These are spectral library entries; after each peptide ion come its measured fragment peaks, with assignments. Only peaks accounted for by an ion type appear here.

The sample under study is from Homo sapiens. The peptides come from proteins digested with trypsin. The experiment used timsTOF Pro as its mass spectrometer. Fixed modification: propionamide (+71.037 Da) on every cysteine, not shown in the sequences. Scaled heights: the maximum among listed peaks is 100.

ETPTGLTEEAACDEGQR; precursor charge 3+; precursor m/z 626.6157
300.154/7 (a3),
360.198/9 (y3),
389.663/12 (y6++),
431.177/10 (int TEEA),
468.209/28 (b5-H2O),
489.242/16 (y4),
581.294/29 (b6-H2O),
599.302/13 (b6),
604.273/56 (y5),
700.354/10 (b7),
761.283/8 (y6-NH3),
778.316/100 (y6),
811.383/13 (b8-H2O),
824.382/17 (y15++),
829.399/9 (b8),
849.350/67 (y7),
920.379/30 (y8),
958.438/18 (b9)
Reliability: confident, 99%